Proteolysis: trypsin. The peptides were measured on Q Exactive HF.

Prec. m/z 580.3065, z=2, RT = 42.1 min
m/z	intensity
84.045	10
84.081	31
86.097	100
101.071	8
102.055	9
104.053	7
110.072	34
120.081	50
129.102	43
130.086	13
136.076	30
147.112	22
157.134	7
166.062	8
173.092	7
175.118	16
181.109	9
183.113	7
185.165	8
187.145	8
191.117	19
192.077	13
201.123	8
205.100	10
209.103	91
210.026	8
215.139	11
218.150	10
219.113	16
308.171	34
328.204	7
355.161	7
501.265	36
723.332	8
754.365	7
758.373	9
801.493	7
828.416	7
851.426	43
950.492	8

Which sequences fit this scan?
FAINNVPADAK, probability 99%

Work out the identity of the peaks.
y1 = 147.11, y2 = 218.15, y5 = 501.27, y8 = 828.42, b2 = 219.11, y1-H2O = 129.10, y1-NH3 = 130.09, y2-NH3 = 201.12, a2 = 191.12, int(PADA) = 355.16, K-NH3 immonium = 84.08, L/I immonium = 86.10, F immonium = 120.08

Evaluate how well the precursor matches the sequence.
The computed m/z is 580.3089; the error is therefore -4.2 ppm.

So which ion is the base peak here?
m/z 86.097 is L/I immonium: the immonium ion of leucine or isoleucine.

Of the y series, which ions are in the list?
y1, y2, y5 and y8.

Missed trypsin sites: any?
There are none.